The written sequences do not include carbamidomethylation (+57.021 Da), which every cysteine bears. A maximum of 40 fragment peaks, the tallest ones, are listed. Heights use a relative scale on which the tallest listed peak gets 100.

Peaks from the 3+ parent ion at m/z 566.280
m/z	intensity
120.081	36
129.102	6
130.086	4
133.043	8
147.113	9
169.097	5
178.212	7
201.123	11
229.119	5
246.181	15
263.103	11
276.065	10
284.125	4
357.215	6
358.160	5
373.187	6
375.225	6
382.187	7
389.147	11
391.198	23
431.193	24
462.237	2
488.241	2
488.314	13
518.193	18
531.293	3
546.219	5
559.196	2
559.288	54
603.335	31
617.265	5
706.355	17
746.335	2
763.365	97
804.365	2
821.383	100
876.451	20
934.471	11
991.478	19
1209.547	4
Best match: KFDPAFDICDLEVK
Confidence: 99%
Modified residues: only the fixed ones | Formula: C77H117N17O24S | Intensity explained: 93% | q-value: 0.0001 | Observed mass: 1695.818 Da | Residues whose order the peaks leave open: K1-D3, P4-A5, D10-L11
Assigned peaks:
ion	m/z
F immonium	120.081
y1-H2O	129.102
y1-NH3	130.086
C(cam) immonium	133.043
y1	147.113
int PA	169.097
int DI-CO	201.123
int DI	229.119
y2	246.181
int FD	263.103
int CD	276.065
int DPA	284.125
y3-H2O	357.215
int DLE	358.160
b3-H2O	373.187
y3	375.225
y6^2	382.187
int DIC	389.147
b3	391.198
int FDPA	431.193
int CDLE	518.193
a5	531.293
b5	559.288
y5	603.335
b6	706.355
y6-NH3	746.335
y6	763.365
b7	821.383
y7	876.451
b8	934.471
y8	991.478

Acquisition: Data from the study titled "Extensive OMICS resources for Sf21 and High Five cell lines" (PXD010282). Species listed for the study: Spodoptera frugiperda and Trichoplusia ni. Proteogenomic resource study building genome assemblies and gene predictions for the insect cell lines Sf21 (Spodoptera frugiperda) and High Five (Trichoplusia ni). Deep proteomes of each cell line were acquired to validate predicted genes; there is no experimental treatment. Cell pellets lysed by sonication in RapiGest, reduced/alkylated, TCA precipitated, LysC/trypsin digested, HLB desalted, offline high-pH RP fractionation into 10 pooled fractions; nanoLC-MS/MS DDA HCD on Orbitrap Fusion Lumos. Experimental condition: strain: High Five; material: cells; extract: tryptic peptides, high pH reversed-phase prefractionated; method: MaxQuant Andromeda peak list, HCD FTMS. The sample was digested using trypsin. These are deconvoluted peaks, so an ion of higher charge, the precursor included, can appear at its 1+ m/z.